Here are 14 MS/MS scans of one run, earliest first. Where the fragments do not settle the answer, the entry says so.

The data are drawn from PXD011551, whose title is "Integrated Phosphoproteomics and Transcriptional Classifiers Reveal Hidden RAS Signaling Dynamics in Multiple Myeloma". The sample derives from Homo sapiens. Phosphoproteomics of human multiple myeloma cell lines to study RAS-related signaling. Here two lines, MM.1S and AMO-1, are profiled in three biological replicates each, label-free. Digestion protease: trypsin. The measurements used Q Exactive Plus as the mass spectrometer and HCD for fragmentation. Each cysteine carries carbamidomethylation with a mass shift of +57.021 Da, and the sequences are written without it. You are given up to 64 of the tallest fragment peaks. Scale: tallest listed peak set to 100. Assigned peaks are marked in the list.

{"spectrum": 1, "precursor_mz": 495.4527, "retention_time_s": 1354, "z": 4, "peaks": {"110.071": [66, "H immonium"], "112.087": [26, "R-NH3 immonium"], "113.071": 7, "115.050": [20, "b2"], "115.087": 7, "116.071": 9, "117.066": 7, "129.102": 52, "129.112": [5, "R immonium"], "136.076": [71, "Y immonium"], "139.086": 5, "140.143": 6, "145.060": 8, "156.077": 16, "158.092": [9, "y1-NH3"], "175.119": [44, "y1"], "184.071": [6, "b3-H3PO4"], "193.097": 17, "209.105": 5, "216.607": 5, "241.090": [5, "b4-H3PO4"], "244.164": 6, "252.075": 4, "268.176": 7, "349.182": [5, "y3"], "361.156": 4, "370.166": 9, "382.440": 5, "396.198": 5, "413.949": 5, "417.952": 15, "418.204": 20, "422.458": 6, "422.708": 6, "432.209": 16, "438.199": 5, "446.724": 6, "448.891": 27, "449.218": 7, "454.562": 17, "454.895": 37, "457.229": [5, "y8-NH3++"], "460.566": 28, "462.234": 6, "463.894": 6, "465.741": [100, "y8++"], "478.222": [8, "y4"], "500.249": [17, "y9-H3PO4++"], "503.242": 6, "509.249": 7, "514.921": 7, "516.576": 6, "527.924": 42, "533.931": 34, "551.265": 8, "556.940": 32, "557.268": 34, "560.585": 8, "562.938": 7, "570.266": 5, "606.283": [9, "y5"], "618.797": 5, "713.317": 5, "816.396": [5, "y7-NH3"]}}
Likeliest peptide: GGS[+79.9663]GYHSRS[+79.9663]PARQESSR
Certainty: 0.45
Competing matches: GGSGYHS[+79.9663]RS[+79.9663]PARQESSR (confidence 0.30); GGSGY[+79.9663]HSRS[+79.9663]PARQESSR (confidence 0.15)

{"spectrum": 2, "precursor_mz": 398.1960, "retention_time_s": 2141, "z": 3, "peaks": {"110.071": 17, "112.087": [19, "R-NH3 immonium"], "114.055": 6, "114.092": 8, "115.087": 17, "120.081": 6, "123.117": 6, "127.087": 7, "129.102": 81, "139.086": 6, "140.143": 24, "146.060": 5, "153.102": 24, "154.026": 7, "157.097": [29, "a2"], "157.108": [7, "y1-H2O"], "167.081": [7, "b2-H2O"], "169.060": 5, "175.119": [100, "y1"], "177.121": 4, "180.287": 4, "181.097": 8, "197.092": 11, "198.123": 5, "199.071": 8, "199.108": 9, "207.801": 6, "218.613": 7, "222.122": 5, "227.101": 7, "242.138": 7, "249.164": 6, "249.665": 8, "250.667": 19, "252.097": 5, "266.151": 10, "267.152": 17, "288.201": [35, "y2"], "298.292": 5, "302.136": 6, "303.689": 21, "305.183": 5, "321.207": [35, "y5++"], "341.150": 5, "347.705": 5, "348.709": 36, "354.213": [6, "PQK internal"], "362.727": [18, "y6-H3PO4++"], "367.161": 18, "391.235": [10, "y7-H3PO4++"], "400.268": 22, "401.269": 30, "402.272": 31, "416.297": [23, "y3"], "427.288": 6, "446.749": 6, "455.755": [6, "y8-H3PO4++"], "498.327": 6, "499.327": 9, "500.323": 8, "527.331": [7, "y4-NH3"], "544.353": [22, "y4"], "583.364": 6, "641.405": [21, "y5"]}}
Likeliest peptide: SPEGT[+79.9663]PQKIR
Certainty: 0.95

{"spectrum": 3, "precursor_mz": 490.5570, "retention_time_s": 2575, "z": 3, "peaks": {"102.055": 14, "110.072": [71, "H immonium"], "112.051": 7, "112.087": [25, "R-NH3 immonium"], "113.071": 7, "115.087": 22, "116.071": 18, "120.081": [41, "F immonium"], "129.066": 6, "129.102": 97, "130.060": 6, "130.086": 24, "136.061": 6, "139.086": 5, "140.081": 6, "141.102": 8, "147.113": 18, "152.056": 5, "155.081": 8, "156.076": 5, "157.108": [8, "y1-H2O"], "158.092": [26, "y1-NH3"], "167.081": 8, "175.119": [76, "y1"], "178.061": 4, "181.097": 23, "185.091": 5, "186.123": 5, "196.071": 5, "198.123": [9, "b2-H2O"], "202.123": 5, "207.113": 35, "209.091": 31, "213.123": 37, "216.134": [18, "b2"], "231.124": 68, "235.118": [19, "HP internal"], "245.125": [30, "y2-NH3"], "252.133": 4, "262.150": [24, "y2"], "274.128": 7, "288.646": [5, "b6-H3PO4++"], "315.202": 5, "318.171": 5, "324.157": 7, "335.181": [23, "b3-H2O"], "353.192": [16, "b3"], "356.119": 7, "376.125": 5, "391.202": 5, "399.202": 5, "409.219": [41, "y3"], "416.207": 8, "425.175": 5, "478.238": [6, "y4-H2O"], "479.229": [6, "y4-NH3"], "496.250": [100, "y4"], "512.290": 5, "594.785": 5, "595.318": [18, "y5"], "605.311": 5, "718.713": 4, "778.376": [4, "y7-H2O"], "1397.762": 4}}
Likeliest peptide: SKHPS[+79.9663]GSNVSFSR
Certainty: 0.55
Competing matches: SKHPSGS[+79.9663]NVSFSR (confidence 0.45)

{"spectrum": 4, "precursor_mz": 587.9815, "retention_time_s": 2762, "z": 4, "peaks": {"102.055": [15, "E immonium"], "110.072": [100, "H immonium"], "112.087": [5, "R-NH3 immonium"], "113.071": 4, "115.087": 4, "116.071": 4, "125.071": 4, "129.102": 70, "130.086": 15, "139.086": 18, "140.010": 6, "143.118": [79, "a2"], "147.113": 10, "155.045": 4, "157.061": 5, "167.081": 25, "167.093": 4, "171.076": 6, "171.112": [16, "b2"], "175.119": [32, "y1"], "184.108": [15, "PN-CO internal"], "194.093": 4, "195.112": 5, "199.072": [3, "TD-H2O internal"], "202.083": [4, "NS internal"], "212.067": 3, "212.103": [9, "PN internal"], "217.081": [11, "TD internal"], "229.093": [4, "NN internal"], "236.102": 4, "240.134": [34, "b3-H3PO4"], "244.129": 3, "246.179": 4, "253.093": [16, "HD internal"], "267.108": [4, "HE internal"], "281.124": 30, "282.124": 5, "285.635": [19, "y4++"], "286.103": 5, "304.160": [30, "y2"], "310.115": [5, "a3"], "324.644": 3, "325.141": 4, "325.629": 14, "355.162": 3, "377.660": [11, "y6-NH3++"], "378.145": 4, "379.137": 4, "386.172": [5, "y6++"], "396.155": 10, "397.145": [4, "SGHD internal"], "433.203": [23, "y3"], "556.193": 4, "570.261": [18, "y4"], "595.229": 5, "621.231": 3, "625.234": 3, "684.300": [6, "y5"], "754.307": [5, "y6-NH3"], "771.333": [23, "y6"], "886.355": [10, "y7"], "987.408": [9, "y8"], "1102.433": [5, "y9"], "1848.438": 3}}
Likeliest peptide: GLS[+79.9663]PNNSGHDSTDTDSNHEER
Certainty: 0.75
Competing matches: GLSPNNS[+79.9663]GHDSTDTDSNHEER (confidence 0.10); GLSPNNSGHDS[+79.9663]TDTDSNHEER (confidence 0.10)

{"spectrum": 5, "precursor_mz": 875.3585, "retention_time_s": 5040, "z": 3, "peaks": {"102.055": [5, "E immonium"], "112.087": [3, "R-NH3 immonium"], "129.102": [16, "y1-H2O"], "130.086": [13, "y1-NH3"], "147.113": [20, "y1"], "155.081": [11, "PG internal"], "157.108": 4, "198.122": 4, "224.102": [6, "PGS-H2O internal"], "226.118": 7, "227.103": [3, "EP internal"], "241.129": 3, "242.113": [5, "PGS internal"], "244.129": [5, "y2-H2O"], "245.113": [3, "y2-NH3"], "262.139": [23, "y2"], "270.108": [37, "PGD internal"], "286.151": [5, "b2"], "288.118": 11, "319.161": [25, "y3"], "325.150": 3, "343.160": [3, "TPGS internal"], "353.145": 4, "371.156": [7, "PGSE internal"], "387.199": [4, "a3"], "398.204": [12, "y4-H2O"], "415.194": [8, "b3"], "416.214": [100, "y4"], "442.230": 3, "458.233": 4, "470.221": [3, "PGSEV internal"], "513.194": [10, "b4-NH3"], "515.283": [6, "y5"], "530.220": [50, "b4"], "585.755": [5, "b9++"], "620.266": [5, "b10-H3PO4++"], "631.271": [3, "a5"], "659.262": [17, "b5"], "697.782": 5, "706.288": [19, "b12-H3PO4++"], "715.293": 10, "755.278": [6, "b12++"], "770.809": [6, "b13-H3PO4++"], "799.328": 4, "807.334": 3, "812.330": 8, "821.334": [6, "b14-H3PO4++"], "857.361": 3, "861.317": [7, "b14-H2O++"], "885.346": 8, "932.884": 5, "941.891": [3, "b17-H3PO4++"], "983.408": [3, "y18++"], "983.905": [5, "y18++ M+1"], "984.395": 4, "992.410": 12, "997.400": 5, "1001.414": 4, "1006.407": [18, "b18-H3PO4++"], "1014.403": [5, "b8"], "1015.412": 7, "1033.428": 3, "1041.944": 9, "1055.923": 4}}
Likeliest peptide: REEDEPEERS[+79.9663]GDETPGSEVPGDK
Certainty: 0.99

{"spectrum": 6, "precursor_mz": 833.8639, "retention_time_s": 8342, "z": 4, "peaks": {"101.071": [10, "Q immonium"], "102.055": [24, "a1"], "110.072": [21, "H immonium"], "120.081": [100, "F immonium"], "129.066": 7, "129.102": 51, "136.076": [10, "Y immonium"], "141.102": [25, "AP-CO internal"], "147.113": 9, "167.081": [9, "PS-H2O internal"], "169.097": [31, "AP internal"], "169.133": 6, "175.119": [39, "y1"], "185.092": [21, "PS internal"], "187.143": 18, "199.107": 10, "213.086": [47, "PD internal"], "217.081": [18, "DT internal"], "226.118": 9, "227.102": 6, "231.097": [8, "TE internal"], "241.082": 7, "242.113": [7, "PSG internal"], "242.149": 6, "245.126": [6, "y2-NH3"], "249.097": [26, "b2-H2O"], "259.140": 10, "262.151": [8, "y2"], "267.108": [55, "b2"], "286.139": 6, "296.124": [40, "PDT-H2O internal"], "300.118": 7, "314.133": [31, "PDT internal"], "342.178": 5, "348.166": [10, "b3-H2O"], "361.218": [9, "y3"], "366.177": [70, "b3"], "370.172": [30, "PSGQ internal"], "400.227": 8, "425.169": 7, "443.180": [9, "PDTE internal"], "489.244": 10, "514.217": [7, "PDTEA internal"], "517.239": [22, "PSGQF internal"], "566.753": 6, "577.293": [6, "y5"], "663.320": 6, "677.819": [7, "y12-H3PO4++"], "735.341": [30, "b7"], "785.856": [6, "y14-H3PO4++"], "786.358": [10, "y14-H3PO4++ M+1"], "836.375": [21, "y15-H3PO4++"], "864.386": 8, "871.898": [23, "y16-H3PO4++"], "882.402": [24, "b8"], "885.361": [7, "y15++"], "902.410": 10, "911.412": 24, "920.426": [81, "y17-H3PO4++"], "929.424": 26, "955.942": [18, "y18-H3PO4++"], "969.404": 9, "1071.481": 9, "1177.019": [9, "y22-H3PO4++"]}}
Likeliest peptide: EHVPSGQFPDTEAPATSETS[+79.9663]NSRSYSEVSR
Certainty: 0.30
Competing matches: EHVPSGQFPDTEAPATSET[+79.9663]SNSRSYSEVSR (confidence 0.20); EHVPSGQFPDTEAPATSETSNSRS[+79.9663]YSEVSR (confidence 0.20); EHVPSGQFPDTEAPATSETSNS[+79.9663]RSYSEVSR (confidence 0.10); other (confidence 0.20)

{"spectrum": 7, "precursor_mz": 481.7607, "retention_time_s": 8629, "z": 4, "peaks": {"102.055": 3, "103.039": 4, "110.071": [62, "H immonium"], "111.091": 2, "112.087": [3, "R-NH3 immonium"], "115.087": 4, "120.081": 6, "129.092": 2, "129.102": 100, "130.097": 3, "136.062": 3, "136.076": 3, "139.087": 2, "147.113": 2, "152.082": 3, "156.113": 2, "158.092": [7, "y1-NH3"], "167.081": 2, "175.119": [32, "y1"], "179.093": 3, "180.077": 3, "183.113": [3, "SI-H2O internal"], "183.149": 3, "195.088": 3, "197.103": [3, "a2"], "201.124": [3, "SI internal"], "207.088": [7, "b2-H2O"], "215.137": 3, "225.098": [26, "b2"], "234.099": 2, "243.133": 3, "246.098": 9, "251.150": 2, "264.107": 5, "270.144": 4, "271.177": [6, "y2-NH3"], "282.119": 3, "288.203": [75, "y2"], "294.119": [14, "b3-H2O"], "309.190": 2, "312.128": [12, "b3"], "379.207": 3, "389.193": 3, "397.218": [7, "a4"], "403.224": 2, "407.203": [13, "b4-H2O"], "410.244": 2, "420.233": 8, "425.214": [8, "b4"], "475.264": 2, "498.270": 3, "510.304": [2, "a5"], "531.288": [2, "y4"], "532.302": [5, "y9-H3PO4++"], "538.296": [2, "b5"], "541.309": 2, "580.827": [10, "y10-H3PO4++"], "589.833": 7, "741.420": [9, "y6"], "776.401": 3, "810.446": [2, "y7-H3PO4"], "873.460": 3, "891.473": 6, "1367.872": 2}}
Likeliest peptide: HSSILKPPRS[+79.9663]PLQDLR
Certainty: 0.99

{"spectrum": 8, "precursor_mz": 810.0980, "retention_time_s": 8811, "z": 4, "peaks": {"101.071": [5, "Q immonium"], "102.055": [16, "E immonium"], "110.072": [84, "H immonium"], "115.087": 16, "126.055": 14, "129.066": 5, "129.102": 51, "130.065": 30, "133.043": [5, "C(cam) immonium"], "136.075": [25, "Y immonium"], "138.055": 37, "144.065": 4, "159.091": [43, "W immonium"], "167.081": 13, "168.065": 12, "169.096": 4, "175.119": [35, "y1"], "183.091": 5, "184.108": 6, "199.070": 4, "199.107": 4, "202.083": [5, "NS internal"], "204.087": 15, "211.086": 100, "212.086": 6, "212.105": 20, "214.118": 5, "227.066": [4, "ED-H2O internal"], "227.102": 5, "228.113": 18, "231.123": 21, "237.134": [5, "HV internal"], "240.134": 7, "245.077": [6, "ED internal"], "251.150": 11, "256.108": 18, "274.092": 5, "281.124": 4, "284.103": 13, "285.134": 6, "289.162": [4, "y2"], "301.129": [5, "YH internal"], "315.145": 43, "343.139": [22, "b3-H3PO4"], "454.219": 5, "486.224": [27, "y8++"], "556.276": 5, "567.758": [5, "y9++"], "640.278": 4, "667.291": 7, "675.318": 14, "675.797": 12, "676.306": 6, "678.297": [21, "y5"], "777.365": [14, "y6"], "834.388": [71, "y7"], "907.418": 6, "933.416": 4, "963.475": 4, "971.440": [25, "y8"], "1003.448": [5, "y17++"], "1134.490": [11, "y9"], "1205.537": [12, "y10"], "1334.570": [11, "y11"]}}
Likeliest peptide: S[+79.9663]SWPNSEKHVDQEDAIEAYHGVCQTNR
Certainty: 0.45
Competing matches: SS[+79.9663]WPNSEKHVDQEDAIEAYHGVCQTNR (confidence 0.30); SSWPNS[+79.9663]EKHVDQEDAIEAYHGVCQTNR (confidence 0.10)

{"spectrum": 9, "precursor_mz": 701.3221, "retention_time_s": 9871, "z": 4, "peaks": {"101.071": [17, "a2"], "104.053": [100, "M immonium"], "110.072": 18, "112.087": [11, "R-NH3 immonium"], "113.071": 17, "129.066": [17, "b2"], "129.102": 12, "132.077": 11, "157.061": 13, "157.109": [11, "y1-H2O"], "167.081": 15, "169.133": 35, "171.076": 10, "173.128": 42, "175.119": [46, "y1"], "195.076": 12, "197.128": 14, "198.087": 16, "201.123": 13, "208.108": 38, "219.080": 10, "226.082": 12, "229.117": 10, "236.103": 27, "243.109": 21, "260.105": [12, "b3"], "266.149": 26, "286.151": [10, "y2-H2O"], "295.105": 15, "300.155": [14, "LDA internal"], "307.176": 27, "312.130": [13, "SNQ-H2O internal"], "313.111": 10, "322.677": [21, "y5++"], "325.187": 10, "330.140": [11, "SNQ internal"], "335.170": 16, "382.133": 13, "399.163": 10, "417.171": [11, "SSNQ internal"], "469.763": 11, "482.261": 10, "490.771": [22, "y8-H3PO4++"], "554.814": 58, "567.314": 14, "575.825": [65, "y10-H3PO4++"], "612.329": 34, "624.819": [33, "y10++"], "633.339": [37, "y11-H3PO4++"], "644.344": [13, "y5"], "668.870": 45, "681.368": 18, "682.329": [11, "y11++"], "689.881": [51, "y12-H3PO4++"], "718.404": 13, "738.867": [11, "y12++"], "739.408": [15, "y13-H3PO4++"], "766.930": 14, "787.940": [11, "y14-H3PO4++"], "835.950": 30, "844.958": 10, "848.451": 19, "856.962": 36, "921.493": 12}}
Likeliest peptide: AGMSSNQSISS[+79.9663]PVLDAVPRT[+79.9663]PSRER
Certainty: 0.30
Competing matches: AGMSSNQS[+79.9663]ISSPVLDAVPRT[+79.9663]PSRER (confidence 0.20); AGMS[+79.9663]SNQSISSPVLDAVPRT[+79.9663]PSRER (confidence 0.15); AGMSS[+79.9663]NQSISSPVLDAVPRT[+79.9663]PSRER (confidence 0.15); other (confidence 0.20)

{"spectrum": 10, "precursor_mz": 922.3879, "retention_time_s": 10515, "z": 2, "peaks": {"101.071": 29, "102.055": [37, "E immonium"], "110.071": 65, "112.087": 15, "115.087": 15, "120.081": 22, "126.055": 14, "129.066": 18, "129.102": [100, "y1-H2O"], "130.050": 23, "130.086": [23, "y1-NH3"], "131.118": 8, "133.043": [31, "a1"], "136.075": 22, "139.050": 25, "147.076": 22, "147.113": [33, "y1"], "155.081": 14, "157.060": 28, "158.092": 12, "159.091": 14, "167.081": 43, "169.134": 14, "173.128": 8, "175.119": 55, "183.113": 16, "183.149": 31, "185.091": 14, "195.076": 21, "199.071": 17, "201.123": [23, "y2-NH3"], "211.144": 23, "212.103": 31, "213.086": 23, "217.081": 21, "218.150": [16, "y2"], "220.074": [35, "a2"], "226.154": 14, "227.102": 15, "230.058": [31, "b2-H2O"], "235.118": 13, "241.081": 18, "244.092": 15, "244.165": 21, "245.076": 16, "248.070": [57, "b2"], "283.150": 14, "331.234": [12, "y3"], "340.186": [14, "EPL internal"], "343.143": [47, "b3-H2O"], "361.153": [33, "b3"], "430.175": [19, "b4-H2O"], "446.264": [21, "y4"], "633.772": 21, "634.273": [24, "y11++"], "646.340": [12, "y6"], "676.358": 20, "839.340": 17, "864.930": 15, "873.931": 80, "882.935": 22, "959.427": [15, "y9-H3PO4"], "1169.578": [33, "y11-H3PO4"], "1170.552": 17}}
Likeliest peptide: CSLSEPLES[+79.9663]DEADLAK
Certainty: 0.98

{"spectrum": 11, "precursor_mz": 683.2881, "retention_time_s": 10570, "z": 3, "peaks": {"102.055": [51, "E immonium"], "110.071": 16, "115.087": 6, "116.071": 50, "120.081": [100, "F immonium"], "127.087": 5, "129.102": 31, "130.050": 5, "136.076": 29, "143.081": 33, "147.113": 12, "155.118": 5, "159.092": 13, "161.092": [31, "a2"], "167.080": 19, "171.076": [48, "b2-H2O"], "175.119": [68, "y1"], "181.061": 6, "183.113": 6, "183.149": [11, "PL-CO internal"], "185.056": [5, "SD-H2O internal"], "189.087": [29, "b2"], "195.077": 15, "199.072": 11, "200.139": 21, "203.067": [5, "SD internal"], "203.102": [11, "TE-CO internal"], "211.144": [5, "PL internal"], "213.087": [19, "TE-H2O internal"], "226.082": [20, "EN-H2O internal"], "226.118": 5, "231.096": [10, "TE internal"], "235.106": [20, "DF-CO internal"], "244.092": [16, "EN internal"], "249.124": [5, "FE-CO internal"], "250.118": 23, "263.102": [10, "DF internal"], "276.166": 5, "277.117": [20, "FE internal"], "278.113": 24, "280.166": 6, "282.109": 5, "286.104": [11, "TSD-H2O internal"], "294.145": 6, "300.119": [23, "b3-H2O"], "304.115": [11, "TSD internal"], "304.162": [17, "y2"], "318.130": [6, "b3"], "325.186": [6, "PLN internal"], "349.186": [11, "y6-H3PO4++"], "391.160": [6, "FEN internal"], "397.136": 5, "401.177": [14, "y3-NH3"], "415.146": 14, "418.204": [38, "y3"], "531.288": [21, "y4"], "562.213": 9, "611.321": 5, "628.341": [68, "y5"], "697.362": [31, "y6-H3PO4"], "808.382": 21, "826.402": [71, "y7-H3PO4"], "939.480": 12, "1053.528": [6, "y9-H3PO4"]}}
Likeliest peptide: STETSDFENIES[+79.9663]PLNER
Certainty: 0.99

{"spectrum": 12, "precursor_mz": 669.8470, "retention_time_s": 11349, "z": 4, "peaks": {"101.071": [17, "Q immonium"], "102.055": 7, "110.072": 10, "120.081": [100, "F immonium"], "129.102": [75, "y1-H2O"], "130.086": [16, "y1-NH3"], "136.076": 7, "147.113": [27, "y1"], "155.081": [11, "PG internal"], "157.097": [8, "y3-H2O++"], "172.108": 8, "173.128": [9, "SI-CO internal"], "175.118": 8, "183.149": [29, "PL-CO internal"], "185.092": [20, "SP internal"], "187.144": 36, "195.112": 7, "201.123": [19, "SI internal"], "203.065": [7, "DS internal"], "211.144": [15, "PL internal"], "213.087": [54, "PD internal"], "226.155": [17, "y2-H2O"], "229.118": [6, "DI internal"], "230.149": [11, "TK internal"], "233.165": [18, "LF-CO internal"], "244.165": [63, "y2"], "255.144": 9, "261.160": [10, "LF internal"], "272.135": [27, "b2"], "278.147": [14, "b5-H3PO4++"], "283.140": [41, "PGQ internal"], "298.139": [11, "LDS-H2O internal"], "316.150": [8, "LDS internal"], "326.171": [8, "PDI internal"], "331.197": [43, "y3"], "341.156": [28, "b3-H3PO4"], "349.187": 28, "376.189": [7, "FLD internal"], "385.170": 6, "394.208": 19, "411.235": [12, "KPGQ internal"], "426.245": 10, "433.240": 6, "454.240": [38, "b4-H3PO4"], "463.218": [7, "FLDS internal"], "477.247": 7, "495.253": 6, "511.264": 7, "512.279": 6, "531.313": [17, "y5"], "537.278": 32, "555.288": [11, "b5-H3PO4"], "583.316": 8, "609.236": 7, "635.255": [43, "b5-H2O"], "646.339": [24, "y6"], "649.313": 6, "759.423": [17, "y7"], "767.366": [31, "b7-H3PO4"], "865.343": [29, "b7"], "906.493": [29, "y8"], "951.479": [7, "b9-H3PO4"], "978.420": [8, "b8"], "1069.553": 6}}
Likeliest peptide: RDS[+79.9663]ITPDIATKPGQPLFLDSISPK
Certainty: 0.98
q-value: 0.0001

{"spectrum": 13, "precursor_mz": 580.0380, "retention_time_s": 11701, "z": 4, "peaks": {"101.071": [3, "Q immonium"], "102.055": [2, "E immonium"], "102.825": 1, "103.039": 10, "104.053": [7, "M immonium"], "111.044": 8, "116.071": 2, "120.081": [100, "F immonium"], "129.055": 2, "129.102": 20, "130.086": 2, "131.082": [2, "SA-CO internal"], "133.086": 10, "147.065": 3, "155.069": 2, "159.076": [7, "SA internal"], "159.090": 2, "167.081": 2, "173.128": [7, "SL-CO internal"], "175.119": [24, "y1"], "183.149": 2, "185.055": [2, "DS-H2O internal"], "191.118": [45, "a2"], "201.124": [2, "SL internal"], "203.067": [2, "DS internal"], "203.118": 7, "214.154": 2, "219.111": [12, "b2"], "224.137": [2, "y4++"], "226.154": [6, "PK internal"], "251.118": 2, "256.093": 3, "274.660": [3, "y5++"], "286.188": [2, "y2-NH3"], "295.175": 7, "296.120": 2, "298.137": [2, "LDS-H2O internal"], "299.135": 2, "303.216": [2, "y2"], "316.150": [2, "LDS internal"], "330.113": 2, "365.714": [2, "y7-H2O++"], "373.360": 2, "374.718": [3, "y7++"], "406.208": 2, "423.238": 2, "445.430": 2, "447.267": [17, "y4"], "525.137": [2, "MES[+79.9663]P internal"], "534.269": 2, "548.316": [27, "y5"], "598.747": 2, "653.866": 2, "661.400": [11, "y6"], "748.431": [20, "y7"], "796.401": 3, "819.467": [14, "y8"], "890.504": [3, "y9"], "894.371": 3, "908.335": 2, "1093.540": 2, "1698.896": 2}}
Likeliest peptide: AFMES[+79.9663]PKQILDSAASLTGSKR
Certainty: 0.75
Competing matches: AFMESPKQILDS[+79.9663]AASLTGSKR (confidence 0.10)

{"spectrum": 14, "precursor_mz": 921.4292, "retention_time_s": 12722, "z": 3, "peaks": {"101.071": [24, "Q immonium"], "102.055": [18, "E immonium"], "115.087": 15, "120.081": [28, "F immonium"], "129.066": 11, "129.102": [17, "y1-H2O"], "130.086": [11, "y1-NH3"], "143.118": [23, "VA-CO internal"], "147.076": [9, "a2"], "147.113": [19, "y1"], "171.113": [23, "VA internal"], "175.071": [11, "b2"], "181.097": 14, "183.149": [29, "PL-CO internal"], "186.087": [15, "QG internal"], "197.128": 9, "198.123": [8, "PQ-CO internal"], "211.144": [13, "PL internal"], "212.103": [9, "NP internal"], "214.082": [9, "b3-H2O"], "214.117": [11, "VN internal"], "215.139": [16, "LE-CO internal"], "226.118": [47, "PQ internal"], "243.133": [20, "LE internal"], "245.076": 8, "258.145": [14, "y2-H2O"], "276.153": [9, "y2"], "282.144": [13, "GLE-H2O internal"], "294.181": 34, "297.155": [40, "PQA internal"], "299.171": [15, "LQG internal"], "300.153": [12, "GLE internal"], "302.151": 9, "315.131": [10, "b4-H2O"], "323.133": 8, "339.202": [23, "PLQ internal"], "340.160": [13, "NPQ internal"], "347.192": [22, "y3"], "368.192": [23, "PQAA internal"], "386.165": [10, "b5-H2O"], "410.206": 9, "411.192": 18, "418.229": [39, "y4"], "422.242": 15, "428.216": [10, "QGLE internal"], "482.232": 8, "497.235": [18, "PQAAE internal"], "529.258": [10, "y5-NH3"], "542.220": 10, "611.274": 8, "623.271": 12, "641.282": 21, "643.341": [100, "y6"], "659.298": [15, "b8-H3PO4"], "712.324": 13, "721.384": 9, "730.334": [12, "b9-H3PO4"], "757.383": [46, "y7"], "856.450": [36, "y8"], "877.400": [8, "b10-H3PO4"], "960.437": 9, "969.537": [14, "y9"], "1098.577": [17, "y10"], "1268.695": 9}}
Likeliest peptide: SSGTASS[+79.9663]VAFT[+79.9663]PLQGLEIVNPQAAEK
Certainty: 0.45
Competing matches: SSGTAS[+79.9663]SVAFT[+79.9663]PLQGLEIVNPQAAEK (confidence 0.35); SSGT[+79.9663]ASSVAFT[+79.9663]PLQGLEIVNPQAAEK (confidence 0.15)